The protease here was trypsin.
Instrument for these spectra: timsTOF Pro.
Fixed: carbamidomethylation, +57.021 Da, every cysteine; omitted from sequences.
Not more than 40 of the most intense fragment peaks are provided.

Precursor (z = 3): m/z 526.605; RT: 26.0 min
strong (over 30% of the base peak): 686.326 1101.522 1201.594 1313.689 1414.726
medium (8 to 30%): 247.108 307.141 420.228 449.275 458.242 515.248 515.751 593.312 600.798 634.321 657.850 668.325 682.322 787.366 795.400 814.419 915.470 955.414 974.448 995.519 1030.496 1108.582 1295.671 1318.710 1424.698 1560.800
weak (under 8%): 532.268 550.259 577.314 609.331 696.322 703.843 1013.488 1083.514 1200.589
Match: YTLVADTKHEICK, almost certain
Modifications: only the fixed ones
Chemical formula: C69H112N18O22S
Calculated mass: 1576.7919 Da
Backbone bonds with an ion: 10 of 12
Measured neutral mass: 1576.793 Da
Peak annotations: 247.108 b2-H2O | 307.141 y2 | 420.228 y3 | 458.242 y7^2 | 515.751 y8^2 | 600.798 y10^2 | 668.325 y5-H2O | 686.326 y5 | 814.419 y6 | 915.470 y7 | 1013.488 y8-NH3 | 1030.496 y8 | 1083.514 y9-H2O | 1101.522 y9 | 1200.589 y10 | 1295.671 y11-H2O | 1313.689 y11 | 1414.726 y12